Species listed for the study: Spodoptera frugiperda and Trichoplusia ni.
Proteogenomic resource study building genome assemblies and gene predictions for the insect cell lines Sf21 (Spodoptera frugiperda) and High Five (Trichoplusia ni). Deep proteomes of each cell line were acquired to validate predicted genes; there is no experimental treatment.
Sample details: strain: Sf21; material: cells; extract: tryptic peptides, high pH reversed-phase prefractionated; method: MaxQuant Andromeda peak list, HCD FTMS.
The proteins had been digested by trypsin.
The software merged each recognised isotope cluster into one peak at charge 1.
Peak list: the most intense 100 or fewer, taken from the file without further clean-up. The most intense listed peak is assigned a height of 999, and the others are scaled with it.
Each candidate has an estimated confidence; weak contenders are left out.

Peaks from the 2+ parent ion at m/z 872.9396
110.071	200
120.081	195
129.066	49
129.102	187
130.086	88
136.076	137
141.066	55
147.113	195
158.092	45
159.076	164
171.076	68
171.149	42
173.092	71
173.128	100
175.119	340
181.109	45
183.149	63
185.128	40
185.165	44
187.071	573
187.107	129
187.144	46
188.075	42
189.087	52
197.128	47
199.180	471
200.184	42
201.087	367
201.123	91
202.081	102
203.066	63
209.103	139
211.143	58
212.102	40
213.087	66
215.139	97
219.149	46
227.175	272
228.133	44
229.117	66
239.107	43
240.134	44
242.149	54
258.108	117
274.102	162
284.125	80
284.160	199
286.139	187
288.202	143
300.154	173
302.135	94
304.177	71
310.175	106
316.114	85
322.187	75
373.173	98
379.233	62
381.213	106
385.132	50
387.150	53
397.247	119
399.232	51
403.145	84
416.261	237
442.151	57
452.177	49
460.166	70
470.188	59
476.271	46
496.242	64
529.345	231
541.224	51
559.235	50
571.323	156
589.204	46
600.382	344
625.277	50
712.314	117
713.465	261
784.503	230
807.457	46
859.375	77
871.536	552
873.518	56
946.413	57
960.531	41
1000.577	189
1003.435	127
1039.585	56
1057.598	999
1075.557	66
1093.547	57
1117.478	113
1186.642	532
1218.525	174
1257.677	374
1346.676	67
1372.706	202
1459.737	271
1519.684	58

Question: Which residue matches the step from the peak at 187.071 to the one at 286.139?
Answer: The residue mass of valine (V) is 99.068, which matches the gap of 99.068.

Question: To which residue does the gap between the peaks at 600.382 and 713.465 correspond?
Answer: The difference is 113.083, which corresponds to leucine or isoleucine (L/I), residue mass 113.084.

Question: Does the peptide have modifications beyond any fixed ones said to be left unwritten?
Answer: No reportable modification.

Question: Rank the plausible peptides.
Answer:
  GEVSDAEGESALALQIR, probability 99%

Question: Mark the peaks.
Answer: 175.12: y1, 288.20: y2, 416.26: y3, 529.35: y4, 600.38: y5, 713.47: y6, 784.50: y7, 1000.58: y9, 1057.60: y10, 1186.64: y11, 1257.68: y12, 1372.71: y13, 1459.74: y14, 187.07: b2, 286.14: b3, 373.17: b4, 559.24: b6, 158.09: y1-NH3, 399.23: y3-NH3, 1039.59: y10-H2O, 470.19: b5-H2O, 541.22: b6-H2O, 159.08: a2, 173.09: int. AE-CO, 185.13: int. AL, 187.11: int. VS, 201.09: int. AE, 201.12: int. EV-CO, 203.07: int. SD, 229.12: int. EV, 242.15: int. LQ, 258.11: int. AEG, 274.10: int. SDA, 284.13: int. VSD-H2O, 302.14: int. VSD, 316.11: int. DAE, 387.15: int. AEGE, 403.15: int. SDAE, 188.08: b2 M+1

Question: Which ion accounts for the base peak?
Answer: The ion y10 gives the peak at m/z 1057.598; it corresponds to the last 10 residues (GESALALQIR), charge 1+.

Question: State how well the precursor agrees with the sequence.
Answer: The expected m/z is 872.9392, making the error +0.4 ppm.

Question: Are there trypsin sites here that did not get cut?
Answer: Missed sites: 0.